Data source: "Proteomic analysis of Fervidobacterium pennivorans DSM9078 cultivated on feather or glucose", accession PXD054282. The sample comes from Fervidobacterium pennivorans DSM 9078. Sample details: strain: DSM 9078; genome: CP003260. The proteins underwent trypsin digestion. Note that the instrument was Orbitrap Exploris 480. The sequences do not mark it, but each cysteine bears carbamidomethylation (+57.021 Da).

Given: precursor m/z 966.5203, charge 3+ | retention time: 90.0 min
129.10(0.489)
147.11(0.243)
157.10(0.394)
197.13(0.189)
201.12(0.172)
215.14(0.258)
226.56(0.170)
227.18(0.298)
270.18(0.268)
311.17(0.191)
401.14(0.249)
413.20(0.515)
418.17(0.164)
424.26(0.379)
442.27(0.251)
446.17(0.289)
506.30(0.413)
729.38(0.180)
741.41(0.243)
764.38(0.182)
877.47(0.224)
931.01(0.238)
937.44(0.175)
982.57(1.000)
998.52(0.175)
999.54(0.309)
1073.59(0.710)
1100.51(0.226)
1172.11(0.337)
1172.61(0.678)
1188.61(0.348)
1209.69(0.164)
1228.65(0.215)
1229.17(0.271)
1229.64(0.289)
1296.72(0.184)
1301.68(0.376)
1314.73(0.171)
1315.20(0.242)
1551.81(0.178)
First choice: GVLTAIMVDHPVIHLEFANVHAALAMK
How sure: very likely
Mods: none; Elemental formula: C132H213N35O34S2; Monoisotopic mass: 2896.5456 Da; Precursor error: -2.2 ppm; Matched intensity: 35%; Bonds covered: 9 of 26; Protein's organism: Fervidobacterium pennivorans; Measured neutral mass: 2896.539 Da; Order taken from the database: G1-V2, T4-A5, M7-D9, P11-I13, H14-V20, H21-M26
Interpreted peaks: 147.11 y1 +K, 741.41 y7, 1551.81 y14, 931.01 y17 2+ +PVI, 999.54 y18 2+ +H, 1172.11 y21 2+ +MVD, 1228.65 y22 2+ +I, 157.10 b2 +GV, 270.18 b3 +L, 442.27 b5 +TA, 424.26 b5-H2O, 129.10 a2, 1172.61 y21 2+ M+1